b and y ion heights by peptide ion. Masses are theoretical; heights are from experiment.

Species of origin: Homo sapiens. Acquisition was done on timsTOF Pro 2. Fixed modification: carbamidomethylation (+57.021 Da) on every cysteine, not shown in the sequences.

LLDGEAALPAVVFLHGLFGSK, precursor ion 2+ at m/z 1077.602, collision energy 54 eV
(1484.862 356) (y14)
(1371.778 335) (y13)
(1274.726 89) (y12)
(1149.651 534) (b12)
(1104.620 568) (y10)
(1005.552 390) (y9)
(951.515 130) (b10)
(880.477 144) (b9)
(858.483 520) (y8)
(783.425 622) (b8)
(745.399 233) (y7)
(670.341 397) (b7)
(608.340 520) (y6)
(599.304 575) (b6)
(551.319 150) (y5)
(528.266 417) (b5)
(438.235 520) (y4)
(399.224 602) (b4)
(342.202 999) (b3)

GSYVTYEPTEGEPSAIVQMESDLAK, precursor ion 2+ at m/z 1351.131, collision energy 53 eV
(1681.759 419) (b16)
(1313.553 856) (b12)
(1127.489 508) (b10)
(1020.503 999) (y9)
(921.435 339) (y8)
(800.346 455) (b7)
(793.376 616) (y7)
(671.304 731) (b6)
(533.293 384) (y5)
(508.240 490) (b5)
(407.193 196) (b4)

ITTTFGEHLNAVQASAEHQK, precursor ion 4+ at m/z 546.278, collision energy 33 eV
(1295.670 236) (y12)
(1284.658 247) (b12)
(1182.586 477) (y11)
(1068.543 129) (y10)
(997.506 236) (y9)
(933.958 483) (y17^2)
(898.438 511) (y8)
(887.426 292) (b8)
(809.900 449) (y15^2)
(781.390 118) (y14^2)
(770.379 999) (y7)
(742.381 370) (b14^2)
(716.868 578) (y13^2)
(699.342 477) (y6)
(648.339 707) (y12^2)
(612.310 449) (y5)
(593.299 359) (b11^2)
(541.273 511) (y4)
(412.230 651) (y3)

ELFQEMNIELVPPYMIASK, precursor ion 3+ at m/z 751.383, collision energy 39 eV
(1360.755 15) (y12)
(1247.670 79) (y11)
(1247.598 65) (b10)
(1134.514 112) (b9)
(1118.628 144) (y10)
(1005.544 135) (y9)
(1005.507 47) (y17^2)
(1005.471 360) (b8)
(906.475 999) (y8)
(892.387 209) (b7)
(809.423 373) (y7)
(778.344 126) (b6)
(712.370 110) (y6)
(680.881 91) (y12^2)
(647.304 224) (b5)
(549.307 118) (y5)
(518.261 182) (b4)
(453.741 349) (y8^2)
(418.266 120) (y4)
(405.215 149) (y7^2)
(305.182 167) (y3)
(243.134 242) (b2)

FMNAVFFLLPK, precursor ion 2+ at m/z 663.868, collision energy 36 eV
(1179.659 327) (y10)
(1048.619 683) (y9)
(970.486 409) (b8)
(934.576 999) (y8)
(863.539 795) (y7)
(857.401 415) (b7)
(764.471 742) (y6)
(710.333 567) (b6)
(617.402 391) (y5)
(563.265 386) (b5)
(464.196 567) (b4)
(393.159 818) (b3)
(357.250 683) (y3)
(279.116 707) (b2)
(244.166 251) (y2)

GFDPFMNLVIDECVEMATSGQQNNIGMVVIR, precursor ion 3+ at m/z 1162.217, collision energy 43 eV
(1415.742 206) (y13)
(1338.661 311) (y24^2)
(1328.710 302) (y12)
(1282.119 350) (y23^2)
(1249.592 513) (b11)
(1232.585 324) (y22^2)
(1176.043 280) (y21^2)
(1143.630 193) (y10)
(1134.565 193) (b10)
(1118.530 342) (y20^2)
(1054.008 276) (y19^2)
(1021.481 644) (b9)
(1015.572 346) (y9)
(924.459 39) (y17^2)
(922.413 315) (b8)
(901.529 210) (y8)
(809.329 162) (b7)
(794.417 561) (y15^2)
(787.486 289) (y7)
(758.899 307) (y14^2)
(708.375 425) (y13^2)
(695.286 228) (b6)
(674.402 315) (y6)
(664.859 368) (y12^2)
(617.380 210) (y5)
(564.245 364) (b5)
(486.340 302) (y4)
(387.271 999) (y3)
(288.203 175) (y2)

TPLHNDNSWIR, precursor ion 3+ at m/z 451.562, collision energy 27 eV
(1041.486 159) (y8)
(904.427 251) (y7)
(879.396 280) (b8)
(790.384 232) (y6)
(678.321 188) (b6)
(675.357 299) (y5)
(626.315 450) (y10^2)
(577.789 335) (y9^2)
(563.294 306) (b5)
(561.314 277) (y4)
(521.247 999) (y8^2)
(474.282 284) (y3)
(449.251 313) (b4)
(396.685 33) (b7^2)
(339.664 476) (b6^2)
(288.203 601) (y2)

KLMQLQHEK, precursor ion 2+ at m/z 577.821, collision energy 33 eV
(1026.540 829) (y8)
(1008.530 443) (b8)
(913.456 999) (y7)
(782.416 465) (y6)
(654.357 908) (y5)
(413.214 885) (y3)

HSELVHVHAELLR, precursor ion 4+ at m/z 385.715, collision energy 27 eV
(1139.559 47) (b10)
(974.553 345) (y8)
(837.494 874) (y7)
(802.421 518) (b7)
(738.426 790) (y6)
(703.352 575) (b6)
(601.367 763) (y5)
(570.283 382) (b10^2)
(566.293 445) (b5)
(530.330 539) (y4)
(505.762 743) (b9^2)
(487.780 952) (y8^2)
(470.243 617) (b8^2)
(467.225 528) (b4)
(419.251 387) (y7^2)
(401.714 361) (b7^2)
(401.287 759) (y3)
(369.716 999) (y6^2)
(354.141 534) (b3)
(352.180 816) (b6^2)
(288.203 403) (y2)
(265.668 47) (y4^2)